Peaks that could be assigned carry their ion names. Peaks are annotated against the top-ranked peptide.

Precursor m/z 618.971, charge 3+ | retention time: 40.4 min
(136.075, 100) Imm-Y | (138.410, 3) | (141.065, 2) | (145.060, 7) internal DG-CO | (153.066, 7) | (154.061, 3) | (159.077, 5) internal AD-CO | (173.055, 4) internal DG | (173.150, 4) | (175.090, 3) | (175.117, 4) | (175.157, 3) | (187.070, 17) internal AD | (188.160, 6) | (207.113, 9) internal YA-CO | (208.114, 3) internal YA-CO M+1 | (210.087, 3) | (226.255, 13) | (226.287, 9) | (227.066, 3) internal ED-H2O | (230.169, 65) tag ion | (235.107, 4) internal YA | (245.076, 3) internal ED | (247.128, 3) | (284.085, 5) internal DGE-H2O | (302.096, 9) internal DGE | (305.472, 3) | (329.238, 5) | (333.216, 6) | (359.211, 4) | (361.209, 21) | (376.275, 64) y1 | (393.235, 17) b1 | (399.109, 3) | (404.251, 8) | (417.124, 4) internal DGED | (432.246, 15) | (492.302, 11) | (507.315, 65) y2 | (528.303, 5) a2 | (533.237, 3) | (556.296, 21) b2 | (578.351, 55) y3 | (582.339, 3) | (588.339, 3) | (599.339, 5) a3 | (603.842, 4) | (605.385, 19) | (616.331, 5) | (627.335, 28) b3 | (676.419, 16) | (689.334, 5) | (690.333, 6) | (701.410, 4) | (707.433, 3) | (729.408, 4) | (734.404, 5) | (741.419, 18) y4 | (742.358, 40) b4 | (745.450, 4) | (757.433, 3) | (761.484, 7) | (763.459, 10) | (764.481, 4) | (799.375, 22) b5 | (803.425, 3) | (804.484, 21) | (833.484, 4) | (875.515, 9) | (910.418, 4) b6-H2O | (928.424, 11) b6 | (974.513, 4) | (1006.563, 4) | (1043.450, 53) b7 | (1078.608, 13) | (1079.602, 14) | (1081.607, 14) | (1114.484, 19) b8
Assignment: (tmt)-YYADGEDAYAMK(tmt)
Confidence in the match: 0.99
Other candidates: none close
Molecular formula: C78[13C]8H125N15[15N]2O26S | Monoisotopic mass: 1853.8911 Da

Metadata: The specimen is from Homo sapiens. The sample: strain: SaOS-2; material: osteosarcoma cells; tmt mix: MST4 overexpression and empty vector control, three replicates each. The proteins underwent trypsin digestion. The measurements used Orbitrap Fusion as the mass spectrometer and HCD for fragmentation.